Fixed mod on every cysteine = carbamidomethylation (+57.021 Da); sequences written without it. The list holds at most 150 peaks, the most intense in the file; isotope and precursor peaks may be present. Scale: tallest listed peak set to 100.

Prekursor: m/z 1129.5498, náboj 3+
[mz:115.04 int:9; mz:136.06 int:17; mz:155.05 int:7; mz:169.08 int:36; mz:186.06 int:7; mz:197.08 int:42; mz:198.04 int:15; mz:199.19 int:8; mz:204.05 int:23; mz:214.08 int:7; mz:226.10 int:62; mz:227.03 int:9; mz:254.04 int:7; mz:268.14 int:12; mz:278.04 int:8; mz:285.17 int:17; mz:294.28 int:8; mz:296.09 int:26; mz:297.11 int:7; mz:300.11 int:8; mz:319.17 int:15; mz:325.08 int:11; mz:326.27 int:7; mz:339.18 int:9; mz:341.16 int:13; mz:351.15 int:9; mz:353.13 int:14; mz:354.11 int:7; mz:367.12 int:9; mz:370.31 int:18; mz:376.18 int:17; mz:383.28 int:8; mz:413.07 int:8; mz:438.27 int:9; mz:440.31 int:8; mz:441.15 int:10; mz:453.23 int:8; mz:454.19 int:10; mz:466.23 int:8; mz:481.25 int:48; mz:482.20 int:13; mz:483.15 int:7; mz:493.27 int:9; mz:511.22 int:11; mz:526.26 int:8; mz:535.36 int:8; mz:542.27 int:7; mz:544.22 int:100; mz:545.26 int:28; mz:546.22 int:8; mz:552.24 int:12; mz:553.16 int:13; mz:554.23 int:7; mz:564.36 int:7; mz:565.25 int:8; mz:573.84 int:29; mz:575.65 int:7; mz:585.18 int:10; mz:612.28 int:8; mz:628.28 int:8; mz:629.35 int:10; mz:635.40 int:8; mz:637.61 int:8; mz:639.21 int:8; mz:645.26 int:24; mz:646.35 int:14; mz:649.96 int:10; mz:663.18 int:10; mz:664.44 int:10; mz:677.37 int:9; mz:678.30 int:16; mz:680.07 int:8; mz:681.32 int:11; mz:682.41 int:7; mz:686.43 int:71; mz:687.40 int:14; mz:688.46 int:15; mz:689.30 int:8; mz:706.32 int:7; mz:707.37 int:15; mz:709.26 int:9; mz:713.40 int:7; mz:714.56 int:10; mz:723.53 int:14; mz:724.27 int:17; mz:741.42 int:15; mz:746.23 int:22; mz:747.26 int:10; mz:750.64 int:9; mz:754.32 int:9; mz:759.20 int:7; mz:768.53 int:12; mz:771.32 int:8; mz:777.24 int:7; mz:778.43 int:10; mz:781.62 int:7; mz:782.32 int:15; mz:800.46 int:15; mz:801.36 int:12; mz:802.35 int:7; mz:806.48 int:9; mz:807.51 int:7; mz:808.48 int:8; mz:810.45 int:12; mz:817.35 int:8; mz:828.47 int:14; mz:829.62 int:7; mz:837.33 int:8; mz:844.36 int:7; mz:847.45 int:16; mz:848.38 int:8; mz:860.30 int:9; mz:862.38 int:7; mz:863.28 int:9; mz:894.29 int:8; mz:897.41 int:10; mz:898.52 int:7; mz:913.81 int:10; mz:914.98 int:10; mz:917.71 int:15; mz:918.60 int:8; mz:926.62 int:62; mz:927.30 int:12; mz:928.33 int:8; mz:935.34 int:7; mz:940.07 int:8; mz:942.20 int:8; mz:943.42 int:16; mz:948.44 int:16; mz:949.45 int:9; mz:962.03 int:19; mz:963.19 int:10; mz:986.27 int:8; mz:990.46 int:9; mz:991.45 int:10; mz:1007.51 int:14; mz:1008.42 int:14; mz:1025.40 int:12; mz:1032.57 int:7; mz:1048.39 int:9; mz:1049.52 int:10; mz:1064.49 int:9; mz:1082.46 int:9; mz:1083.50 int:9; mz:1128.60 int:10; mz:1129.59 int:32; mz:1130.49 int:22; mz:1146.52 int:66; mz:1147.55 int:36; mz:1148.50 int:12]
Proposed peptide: STYNSGATDGAGPITAAPVVGQPQPTTTTTPAGN(+0.98)GK (confidence 98%)
Theoretical neutral mass: 3385.6274 Da
Precursor mass error: +0.1 ppm
Explained intensity: 33%
Backbone bonds with an ion: 20 of 35
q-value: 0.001
Protein: SUR7 family protein FMP45 (FMP45, Q07651)
Residues: 242-277
Taxon: Saccharomyces cerevisiae
Precursor neutral mass: 3385.628 Da
Order taken from the database: S1-N4, G6-A7, G10-A11, P13-A16, P18-Q22, P23-Q24, P31-A32, G35-K36
Marked peaks: immonium Y = 136.06, y2-H2O = 186.06, y2 = 204.05, y3 = 319.17, y4 = 376.18, b4 = 466.23, y6-H2O = 526.26, y6 = 544.22, y6 isotope = 545.26, b5 = 553.16, y7-NH3 = 628.28, y7 = 645.26, b7 = 681.32, y14++ = 686.43, y8 = 746.23, y8 isotope = 747.26, b8 = 782.32, y9 = 847.45, y9 isotope = 848.38, b9 = 897.41, b9 isotope = 898.52, y19++ = 926.62, y10 = 948.44, y10 isotope = 949.45, y20++ = 962.03, b11 = 1025.40, y11 = 1049.52, b12 = 1082.46, y12 = 1146.52, y12 isotope = 1147.55

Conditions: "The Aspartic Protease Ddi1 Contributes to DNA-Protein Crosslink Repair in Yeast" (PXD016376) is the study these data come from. Derived from Saccharomyces cerevisiae. Digestion protease: trypsin. The mass spectrometer used was Orbitrap Fusion, with HCD as the fragmentation method. Fragment tolerance: 0.5 m/z.